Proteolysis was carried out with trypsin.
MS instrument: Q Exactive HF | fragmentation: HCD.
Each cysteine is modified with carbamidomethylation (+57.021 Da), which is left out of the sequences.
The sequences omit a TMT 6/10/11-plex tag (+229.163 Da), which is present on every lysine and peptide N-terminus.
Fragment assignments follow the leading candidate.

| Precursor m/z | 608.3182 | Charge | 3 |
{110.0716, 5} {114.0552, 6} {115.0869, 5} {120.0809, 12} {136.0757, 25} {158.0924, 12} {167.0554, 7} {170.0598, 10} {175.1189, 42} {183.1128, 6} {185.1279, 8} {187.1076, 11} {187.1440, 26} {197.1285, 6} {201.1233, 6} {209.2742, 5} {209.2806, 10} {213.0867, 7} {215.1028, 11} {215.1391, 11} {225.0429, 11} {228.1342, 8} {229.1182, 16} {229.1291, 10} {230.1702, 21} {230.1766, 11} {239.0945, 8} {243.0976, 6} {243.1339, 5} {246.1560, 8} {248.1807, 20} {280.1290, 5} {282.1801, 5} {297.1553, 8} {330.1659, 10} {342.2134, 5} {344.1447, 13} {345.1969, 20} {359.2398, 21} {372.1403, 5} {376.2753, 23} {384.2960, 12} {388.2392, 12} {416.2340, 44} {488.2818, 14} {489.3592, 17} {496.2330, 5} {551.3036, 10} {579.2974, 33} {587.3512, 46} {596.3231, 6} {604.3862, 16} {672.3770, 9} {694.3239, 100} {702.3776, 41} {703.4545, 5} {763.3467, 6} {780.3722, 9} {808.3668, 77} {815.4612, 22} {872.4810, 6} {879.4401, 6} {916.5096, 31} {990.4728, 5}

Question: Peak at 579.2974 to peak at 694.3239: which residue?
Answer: Spacing 115.0265 -> aspartate (D), residue mass 115.0269.

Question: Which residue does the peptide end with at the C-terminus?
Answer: R, that is, arginine.

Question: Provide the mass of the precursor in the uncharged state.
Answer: The expression (m/z − 1.00728) × 3 evaluates to 1821.933 Da.

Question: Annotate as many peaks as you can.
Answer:
ion	m/z
y1 +R	175.12
y2 +A	246.16
y3 +L	359.24
y4 +E	488.28
y5 +V	587.35
y6 +D	702.38
y7 +L	815.46
y8 +T	916.51
b1 +D	345.20
b2 +A	416.23
b3 +Y	579.30
b4 +D	694.32
b5 +N	808.37
y1-NH3	158.09
y2-NH3	229.13
y3-NH3	342.21
b7-H2O	990.47
a2	388.24
a3	551.30
a5	780.37
int. VT-H2O	183.11
int. LA	185.13
int. DV-CO	187.11
int. TL-CO	187.14
int. TL-H2O	197.13
int. VT	201.12
int. DV	215.10
int. TL	215.14
int. LD	229.12
int. EL	243.13
int. TLD	330.17
int. DVE	344.14
imm(Y)	136.08
whole tag	230.17

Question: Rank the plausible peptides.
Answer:
#1 DAYDNVTLDVELAR (confident, 99%)